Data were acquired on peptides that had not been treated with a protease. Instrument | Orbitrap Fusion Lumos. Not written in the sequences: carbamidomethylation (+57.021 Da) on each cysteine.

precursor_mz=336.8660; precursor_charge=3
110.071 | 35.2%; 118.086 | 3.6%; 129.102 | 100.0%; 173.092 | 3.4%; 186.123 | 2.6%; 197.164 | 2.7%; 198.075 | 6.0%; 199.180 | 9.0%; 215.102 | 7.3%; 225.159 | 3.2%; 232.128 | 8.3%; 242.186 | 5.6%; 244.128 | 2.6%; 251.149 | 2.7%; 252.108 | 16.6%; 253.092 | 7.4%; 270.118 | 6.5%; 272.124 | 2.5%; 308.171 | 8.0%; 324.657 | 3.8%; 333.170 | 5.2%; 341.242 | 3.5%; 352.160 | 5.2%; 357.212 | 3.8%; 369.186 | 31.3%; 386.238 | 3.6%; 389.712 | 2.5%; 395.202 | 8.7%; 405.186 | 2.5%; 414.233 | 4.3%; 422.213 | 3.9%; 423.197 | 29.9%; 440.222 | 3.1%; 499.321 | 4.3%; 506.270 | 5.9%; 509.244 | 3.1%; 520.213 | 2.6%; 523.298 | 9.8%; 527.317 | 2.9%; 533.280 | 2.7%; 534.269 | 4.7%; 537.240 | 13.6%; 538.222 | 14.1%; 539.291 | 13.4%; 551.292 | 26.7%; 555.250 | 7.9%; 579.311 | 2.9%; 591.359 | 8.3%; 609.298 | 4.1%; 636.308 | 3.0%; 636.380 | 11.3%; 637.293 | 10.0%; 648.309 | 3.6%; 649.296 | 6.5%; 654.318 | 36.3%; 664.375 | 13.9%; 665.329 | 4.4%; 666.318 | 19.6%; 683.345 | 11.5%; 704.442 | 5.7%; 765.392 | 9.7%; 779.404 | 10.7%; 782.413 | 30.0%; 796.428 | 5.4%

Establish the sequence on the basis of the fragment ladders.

A precursor at m/z 336.8660 with charge 3+ means a neutral mass of 1007.576 Da.

y series, reading in from the C-terminus, initial value water plus a proton (19.018):
y1 118.086: +99.068 = V
y2 232.128: +114.042 = N
y3 369.186: +137.058 = H
y5 539.291: +170.105 = a gap that may be A + V, or G + L/I (this step gives no order)
y6 654.318: +115.027 = D
y7 782.413: +128.095 = K
End of the y ladder to MH+: 226.17 = maybe L/I + L/I

These steps get as far as [gap 226.17]KD[gap 170.105]HNV, leaving the gaps open.

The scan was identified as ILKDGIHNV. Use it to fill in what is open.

226.17: IL, 226.168 by calculation
170.105: GI, 170.106 by calculation
The peptide's calculated mass is 1007.576 Da.

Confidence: secure
What each peak is: y6 654.318 | Imm-H 110.071 | y3 369.186 | y7 782.413 | int(DGIH) 423.197 | y5 539.291 | y6-NH3 637.293 | y7-NH3 765.392 | a2 199.180 | y2 232.128 | int(GIH) 308.171 | y2-NH3 215.102 | y3-NH3 352.160 | a5 499.321 | int(LKDG) 414.233 | int(GIHN) 422.213 | int(LKD) 357.212 | y1 118.086 | y6-H2O 636.308 | b5 527.317